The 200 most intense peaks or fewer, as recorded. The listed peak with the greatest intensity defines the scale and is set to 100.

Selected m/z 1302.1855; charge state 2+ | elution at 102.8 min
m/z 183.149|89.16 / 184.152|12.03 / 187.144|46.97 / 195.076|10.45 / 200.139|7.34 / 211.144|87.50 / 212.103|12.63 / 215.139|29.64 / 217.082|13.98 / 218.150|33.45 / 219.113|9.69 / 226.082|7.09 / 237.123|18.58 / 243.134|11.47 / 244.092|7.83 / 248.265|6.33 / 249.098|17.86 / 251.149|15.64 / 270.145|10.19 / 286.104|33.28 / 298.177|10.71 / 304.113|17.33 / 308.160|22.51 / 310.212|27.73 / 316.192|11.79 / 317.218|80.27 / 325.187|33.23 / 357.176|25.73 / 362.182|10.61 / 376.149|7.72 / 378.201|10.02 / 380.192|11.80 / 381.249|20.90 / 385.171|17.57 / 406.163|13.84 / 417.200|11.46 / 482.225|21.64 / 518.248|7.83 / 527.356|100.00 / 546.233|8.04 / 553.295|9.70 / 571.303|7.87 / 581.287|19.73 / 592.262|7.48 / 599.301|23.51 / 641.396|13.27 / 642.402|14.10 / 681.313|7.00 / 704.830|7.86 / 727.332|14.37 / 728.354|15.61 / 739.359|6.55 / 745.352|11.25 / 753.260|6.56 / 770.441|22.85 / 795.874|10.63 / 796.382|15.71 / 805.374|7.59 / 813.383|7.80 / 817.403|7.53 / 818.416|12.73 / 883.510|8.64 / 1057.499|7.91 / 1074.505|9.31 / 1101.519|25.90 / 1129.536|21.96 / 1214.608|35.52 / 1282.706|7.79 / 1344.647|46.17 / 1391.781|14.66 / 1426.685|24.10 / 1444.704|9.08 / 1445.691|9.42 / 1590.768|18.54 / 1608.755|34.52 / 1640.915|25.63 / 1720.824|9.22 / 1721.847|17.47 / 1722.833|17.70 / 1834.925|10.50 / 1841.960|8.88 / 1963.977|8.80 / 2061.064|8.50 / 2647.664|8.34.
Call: TITDSVFAEHLETYLLENPIVAK
Certainty: confident
Competing matches: none close
Modifications: none
Chemical formula: C119H187N27O38
Calculated mass: 2602.3530 Da
Error: +1.3 ppm
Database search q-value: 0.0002
From protein: DNA gyrase subunit B (gyrB, A0A0B6AXD7)
Organism: Priestia megaterium
Stretches of unproven order: T1-I2, D4-S5, V6-H10, E12-T13, Y14-L15, P19-I20, A22-K23
Assignments: 187.14 -> a2, 200.14 -> y2-18, 215.14 -> b2, 218.15 -> y2, 286.10 -> internal TDS-18, 298.18 -> b3-18, 304.11 -> internal TDS, 310.21 -> internal PIV, 316.19 -> b3, 317.22 -> y3, 325.19 -> internal NPI, 357.18 -> internal LEN, 362.18 -> internal EHL-18, 378.20 -> internal TYL, 380.19 -> internal EHL, 381.25 -> internal PIVA, 417.20 -> internal ITDS, 518.25 -> b5, 527.36 -> y5, 599.30 -> b6-18, 641.40 -> y6, 770.44 -> y7, 817.40 -> b8-18, 883.51 -> y8, 1101.52 -> b10, 1214.61 -> b11, 1426.69 -> b13-18, 1444.70 -> b13, 1720.82 -> b15

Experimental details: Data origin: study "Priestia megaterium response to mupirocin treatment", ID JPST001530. The sample under study is from Priestia megaterium NBRC 15308 = ATCC 14581. The sample: strain: NBRC 15308 (ATCC 14581). Cleaved with trypsin. Instrument = Q Exactive.